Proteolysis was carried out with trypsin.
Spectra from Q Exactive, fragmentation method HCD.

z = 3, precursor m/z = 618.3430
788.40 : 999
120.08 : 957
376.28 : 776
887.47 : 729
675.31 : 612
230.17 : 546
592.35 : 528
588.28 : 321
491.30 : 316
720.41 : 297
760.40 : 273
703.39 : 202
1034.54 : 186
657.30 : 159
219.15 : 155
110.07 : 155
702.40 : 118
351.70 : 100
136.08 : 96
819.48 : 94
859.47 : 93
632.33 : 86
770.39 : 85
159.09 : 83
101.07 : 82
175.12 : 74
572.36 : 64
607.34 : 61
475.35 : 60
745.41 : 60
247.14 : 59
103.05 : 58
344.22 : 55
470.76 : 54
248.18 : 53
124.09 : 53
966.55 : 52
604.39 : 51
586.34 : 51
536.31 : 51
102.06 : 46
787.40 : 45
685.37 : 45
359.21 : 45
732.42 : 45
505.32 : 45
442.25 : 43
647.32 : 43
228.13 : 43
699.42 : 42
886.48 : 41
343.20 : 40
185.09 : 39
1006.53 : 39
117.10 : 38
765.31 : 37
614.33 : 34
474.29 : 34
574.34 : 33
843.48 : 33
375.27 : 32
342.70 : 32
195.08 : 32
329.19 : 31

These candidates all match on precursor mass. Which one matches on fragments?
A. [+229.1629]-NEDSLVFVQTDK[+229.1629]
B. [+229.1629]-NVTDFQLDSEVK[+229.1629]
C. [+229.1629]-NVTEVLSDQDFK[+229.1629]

Selected: A, [+229.1629]-NEDSLVFVQTDK[+229.1629]. Ion types: b and y; matched: 12 for A, 4 for B and 2 for C.

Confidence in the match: confident, 99%
Assigned peaks: 376.28 [y1], 491.30 [y2], 592.35 [y3], 720.41 [y4], 819.48 [y5], 966.55 [y6], 344.22 [b1], 588.28 [b3], 675.31 [b4], 788.40 [b5], 887.47 [b6], 1034.54 [b7], 574.34 [y3-H2O], 702.40 [y4-H2O], 703.39 [y4-NH3], 351.70 [y4-H2O(2+)], 657.30 [b4-H2O], 770.39 [b5-H2O], 647.32 [a4], 760.40 [a5], 859.47 [a6], 219.15 [VF-CO internal], 228.13 [VQ internal], 247.14 [VF internal], 101.07 [Imm-Q], 102.06 [Imm-E], 120.08 [Imm-F], 230.17 [cleaved tag]